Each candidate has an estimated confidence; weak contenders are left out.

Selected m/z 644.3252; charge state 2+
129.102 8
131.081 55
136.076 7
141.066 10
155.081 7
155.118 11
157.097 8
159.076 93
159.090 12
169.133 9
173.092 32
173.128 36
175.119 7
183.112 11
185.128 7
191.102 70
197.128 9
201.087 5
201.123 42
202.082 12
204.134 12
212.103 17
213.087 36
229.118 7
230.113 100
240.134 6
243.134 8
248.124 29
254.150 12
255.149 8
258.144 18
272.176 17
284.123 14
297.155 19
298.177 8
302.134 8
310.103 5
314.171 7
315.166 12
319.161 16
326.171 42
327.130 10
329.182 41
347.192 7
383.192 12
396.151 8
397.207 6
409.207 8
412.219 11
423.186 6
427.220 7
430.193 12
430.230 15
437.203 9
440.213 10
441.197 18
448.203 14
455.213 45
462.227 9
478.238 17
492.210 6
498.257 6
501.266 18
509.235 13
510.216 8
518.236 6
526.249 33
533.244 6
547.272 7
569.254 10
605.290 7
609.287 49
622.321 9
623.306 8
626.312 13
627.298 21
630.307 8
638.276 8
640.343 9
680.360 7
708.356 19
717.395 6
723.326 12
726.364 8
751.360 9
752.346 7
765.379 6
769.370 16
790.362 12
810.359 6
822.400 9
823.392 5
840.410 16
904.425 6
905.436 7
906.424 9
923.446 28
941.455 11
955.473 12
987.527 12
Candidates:
1. LSNPDLEATVGTA (confidence 99%)
Modified residues: none
Mass error: +0.3 ppm
Explained intensity: 51%
Bonds covered: 8 of 12
Observed mass: 1286.636 Da
Marked peaks: {"y2-18": 173.092, "a2": 173.128, "b2-18": 183.112, "y2": 191.102, "b2": 201.123, "y3-18": 230.113, "internal TVG-18": 240.134, "y3": 248.124, "internal TVG": 258.144, "internal EAT-18": 284.123, "b3-18": 297.155, "internal EAT": 302.134, "internal LEA": 314.171, "b3": 315.166, "internal PDL": 326.171, "internal NPD": 327.130, "y4-18": 329.182, "y4": 347.192, "b4": 412.219, "y5-18": 430.230, "internal NPDL": 440.213, "internal PDLE": 455.213, "y6-18": 501.266, "b5-18": 509.235, "b5-17": 510.216, "internal PDLEA": 526.249, "b6-18": 622.321, "b6-17": 623.306, "internal PDLEAT": 627.298, "y7-18": 630.307, "b7-18": 751.360, "b7-17": 752.346, "b7": 769.370, "b8-18": 822.400, "b8": 840.410, "b9-18": 923.446, "b9": 941.455, "y10-18": 955.473}

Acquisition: Biological source: Marchantia polymorpha. Protease: trypsin. Mass spectrometer: Orbitrap Exploris 480. Fragmentation method: HCD.